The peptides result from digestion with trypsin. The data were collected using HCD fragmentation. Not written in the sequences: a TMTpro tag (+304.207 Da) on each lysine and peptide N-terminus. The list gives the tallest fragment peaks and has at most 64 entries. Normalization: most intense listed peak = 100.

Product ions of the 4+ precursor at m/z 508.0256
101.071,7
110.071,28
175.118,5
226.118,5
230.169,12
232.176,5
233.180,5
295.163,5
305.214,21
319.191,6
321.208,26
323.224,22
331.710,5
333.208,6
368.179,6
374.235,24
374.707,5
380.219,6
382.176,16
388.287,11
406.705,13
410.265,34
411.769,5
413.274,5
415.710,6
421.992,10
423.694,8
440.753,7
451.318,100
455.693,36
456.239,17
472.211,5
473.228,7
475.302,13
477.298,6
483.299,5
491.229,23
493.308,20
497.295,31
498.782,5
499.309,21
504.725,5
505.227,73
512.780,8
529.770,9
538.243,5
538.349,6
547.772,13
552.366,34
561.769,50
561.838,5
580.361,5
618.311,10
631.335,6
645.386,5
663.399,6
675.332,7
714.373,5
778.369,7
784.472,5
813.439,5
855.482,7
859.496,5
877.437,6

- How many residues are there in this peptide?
  Peptide length = 12 residues.

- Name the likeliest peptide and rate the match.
    S[Phospho]PGHM[Oxidation]VILNQTK (confidence 99%)

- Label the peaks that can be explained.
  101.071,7 [imm. Q]
110.071,28 [imm. H]
175.118,5 [?]
226.118,5 [?]
230.169,12 [?]
232.176,5 [?]
233.180,5 [?]
295.163,5 [?]
305.214,21 [intact tag]
319.191,6 [?]
321.208,26 [?]
323.224,22 [?]
331.710,5 [y3-H2O²⁺]
333.208,6 [?]
368.179,6 [?]
374.235,24 [?]
374.707,5 [?]
380.219,6 [?]
382.176,16 [b4²⁺]
388.287,11 [?]
406.705,13 [b5-H3PO4²⁺]
410.265,34 [?]
411.769,5 [?]
413.274,5 [?]
415.710,6 [?]
421.992,10 [?]
423.694,8 [?]
440.753,7 [?]
451.318,100 [y1]
455.693,36 [b5²⁺]
456.239,17 [b6-H3PO4²⁺]
472.211,5 [b1]
473.228,7 [?]
475.302,13 [?]
477.298,6 [?]
483.299,5 [?]
491.229,23 [?]
493.308,20 [?]
497.295,31 [?]
498.782,5 [?]
499.309,21 [?]
504.725,5 [?]
505.227,73 [b6²⁺]
512.780,8 [b7-H3PO4²⁺]
529.770,9 [?]
538.243,5 [internal PGHM[Oxidation]V]
538.349,6 [?]
547.772,13 [?]
552.366,34 [y2]
561.769,50 [b7²⁺]
561.838,5 [?]
580.361,5 [?]
618.311,10 [b8²⁺]
631.335,6 [?]
645.386,5 [?]
663.399,6 [y3-NH3]
675.332,7 [b9²⁺]
714.373,5 [?]
778.369,7 [?]
784.472,5 [?]
813.439,5 [?]
855.482,7 [?]
859.496,5 [?]
877.437,6 [?]

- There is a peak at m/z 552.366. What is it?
  At m/z 552.366: y2, corresponding to the last 2 residues (TK), charge 1+.

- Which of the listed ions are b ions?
  b1, b4, b5, b6, b7, b8 and b9.